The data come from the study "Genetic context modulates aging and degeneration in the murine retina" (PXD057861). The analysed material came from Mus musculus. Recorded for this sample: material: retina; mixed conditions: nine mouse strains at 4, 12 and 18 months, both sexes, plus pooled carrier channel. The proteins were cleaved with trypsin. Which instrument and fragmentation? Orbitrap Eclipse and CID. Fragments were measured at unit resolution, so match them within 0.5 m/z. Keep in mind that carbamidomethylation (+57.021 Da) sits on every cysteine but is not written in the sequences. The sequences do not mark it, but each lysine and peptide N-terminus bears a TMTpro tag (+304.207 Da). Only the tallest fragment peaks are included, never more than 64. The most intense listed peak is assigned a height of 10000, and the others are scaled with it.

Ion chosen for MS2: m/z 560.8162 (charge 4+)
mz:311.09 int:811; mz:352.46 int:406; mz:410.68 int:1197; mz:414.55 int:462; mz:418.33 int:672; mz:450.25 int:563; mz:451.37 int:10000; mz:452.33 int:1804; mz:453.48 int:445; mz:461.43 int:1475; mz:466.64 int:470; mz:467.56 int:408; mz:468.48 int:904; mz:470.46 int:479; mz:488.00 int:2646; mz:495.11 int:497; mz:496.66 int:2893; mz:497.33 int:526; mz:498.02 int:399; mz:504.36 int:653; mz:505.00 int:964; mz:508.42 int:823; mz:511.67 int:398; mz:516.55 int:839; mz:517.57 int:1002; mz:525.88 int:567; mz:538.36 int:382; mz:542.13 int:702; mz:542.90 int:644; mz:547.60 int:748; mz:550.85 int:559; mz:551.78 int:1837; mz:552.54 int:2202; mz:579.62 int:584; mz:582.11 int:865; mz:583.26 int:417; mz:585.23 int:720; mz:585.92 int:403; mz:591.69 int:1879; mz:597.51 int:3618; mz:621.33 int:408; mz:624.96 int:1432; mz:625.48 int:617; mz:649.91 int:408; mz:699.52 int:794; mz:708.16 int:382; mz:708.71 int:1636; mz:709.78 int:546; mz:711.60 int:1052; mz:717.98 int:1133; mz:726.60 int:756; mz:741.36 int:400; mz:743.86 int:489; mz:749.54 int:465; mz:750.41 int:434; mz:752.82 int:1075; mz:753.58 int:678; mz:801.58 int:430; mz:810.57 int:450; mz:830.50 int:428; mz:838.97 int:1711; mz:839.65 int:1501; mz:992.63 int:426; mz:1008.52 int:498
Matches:
  EEWATAIQTVADGLK: 99%
Mods: only the fixed ones
Elemental formula: C88[13C]14H164N20[15N]4O31
Monoisotopic mass: 2239.2345 Da
Mass error: +0.5 ppm
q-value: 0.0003
Source protein: RAC-alpha serine/threonine-protein kinase (Akt1, P31750)
Residues: 97-111
Measured neutral mass: 2239.236 Da
Annotation:
- y(1), 451.37
- y(1) isotope, 452.33
- b(5)++, 461.43
- y(7)++, 504.36
- y(3), 621.33
- y(9)++, 624.96
- b(11)++, 752.82
- b(13)++, 838.97
- y(13)++, 839.65
- b(6), 992.63